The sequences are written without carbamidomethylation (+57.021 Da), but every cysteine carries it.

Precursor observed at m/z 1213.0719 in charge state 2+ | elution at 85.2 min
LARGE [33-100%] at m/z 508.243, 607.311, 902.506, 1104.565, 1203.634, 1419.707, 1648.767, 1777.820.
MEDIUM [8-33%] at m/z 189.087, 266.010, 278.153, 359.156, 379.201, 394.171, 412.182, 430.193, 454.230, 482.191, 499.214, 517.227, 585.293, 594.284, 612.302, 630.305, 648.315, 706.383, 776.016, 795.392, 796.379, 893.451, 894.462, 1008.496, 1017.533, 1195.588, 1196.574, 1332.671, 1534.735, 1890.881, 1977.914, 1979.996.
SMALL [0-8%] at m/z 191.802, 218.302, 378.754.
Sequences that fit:
* STTSASLENDSEVSDPVVVETMK (99%)
PTMs: none
Mass error: +3.2 ppm
Intensity explained: 71%
Bonds covered: 17 of 22
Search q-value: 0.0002
Protein: Cell division control protein 73 (CDC73, Q06697)
Residues: 147-169
Organism: Saccharomyces cerevisiae
Measured neutral mass: 2424.129 Da
Peaks accounted for: 902.506 y8, 1104.565 y10, 607.311 y5, 1648.767 y15, 1777.820 y16, 1203.634 y11, 1419.707 y13, 508.243 y4, 706.383 y6, 379.201 y3, 1534.735 y14, 1977.914 y18, 430.193 b5-H2O, 1890.881 y17, 1332.671 y12, 630.305 b7-H2O, 1017.533 y9, 517.227 b6-H2O, 278.153 y2, 189.087 b2, 359.156 b4-H2O, 648.315 b7

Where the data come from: The biological source of the sample is Saccharomyces cerevisiae. Conditions of this sample: treatment: anti-FLAG pull-down (bait Xrn1-FLAG); extract: SDS-PAGE in-gel tryptic digest. Proteins were proteolysed with trypsin. Fragmentation: HCD; instrument: Q Exactive.